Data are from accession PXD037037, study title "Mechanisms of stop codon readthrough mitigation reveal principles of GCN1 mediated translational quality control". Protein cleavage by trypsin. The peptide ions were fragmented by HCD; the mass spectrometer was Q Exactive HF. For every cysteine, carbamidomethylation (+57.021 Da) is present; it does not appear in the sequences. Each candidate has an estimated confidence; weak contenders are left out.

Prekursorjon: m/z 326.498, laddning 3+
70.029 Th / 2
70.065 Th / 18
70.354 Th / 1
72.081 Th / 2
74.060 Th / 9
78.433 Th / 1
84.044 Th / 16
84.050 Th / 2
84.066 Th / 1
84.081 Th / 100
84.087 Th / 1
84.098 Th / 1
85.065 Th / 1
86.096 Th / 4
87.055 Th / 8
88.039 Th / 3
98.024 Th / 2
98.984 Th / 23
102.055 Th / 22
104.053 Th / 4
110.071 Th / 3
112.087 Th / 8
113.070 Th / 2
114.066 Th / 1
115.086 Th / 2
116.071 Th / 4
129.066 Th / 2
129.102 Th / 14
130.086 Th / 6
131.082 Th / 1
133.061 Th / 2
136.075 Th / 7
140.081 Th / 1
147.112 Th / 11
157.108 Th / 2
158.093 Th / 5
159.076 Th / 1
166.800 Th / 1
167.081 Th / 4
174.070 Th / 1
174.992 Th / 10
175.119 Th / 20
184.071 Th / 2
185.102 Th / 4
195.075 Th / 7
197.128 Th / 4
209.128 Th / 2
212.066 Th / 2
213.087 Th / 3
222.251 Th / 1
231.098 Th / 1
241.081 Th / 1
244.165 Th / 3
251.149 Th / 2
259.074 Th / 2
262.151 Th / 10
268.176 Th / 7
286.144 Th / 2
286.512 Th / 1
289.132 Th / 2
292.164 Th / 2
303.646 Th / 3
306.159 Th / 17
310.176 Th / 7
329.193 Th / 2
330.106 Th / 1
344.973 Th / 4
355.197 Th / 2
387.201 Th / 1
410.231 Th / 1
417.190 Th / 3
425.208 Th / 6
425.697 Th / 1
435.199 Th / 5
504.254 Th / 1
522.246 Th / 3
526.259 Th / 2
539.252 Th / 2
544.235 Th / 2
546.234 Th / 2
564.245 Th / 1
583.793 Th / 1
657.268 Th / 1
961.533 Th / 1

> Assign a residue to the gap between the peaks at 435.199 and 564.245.
Delta = 129.046; match: glutamate (E) (residue mass 129.043).

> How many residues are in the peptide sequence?
The peptide is 7 residues long.

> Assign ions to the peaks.
175.119,y1+ +R
306.159,y2+ +M
435.199,y3+ +E
564.245,y4+ +E
157.108,y1-H2O+
158.093,y1-NH3+
289.132,y2-NH3+
417.190,y3-H2O+
546.234,y4-H2O+
268.176,b2-NH3+
526.259,b4-NH3+
84.044,immonium E-H2O
84.081,immonium K-NH3
102.055,immonium E
104.053,immonium M
112.087,immonium R-NH3

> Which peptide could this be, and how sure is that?
KREEEMR - fairly confident, 85%

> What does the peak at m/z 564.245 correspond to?
Ion y4+ is the peak at m/z 564.245: the last 4 residues (EEMR), charge 1+.

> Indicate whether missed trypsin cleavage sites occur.
2 left uncut: after K1 and R2.

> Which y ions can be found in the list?
y1, y2, y3 and y4.